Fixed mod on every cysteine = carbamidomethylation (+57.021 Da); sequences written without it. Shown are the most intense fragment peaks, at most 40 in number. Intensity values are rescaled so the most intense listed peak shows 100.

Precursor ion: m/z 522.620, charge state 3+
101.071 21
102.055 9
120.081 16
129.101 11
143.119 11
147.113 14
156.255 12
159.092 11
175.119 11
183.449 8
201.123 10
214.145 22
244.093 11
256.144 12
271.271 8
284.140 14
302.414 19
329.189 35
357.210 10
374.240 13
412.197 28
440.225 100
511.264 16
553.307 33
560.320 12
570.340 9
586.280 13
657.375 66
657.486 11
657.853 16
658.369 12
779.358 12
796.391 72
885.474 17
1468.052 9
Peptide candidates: {"RAPDLQDLPWQVK": "99%"}
Modified residues: none
Formula: C71H112N20O20
Calculated monoisotopic mass: 1564.8362 Da
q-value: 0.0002
Measured neutral mass: 1564.838 Da
Order not shown by the fragments: R1-D4, Q11-V12
Peak labels:
147.11	y1 +K
374.24	y3 +QV
560.32	y4 +W
657.38	y5 +P
329.19	y5(2+)
885.47	y7 +DL
440.23	b4
553.31	b5 +L
796.39	b7 +QD
129.10	y1-H2O
357.21	y3-NH3
779.36	b7-NH3
244.09	int(QD)
256.14	int(PW-CO)
284.14	int(PW)
412.20	int(PWQ)
511.26	int(PWQV)
101.07	Imm-Q
159.09	Imm-W

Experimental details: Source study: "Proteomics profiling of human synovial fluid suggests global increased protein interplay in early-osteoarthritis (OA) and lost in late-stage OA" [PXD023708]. Species: Homo sapiens. Sample details: material: synovial fluid; clinical group: knee osteoarthritis. Proteins were digested with trypsin. Note that the data were acquired on Q Exactive HF-X with HCD fragmentation.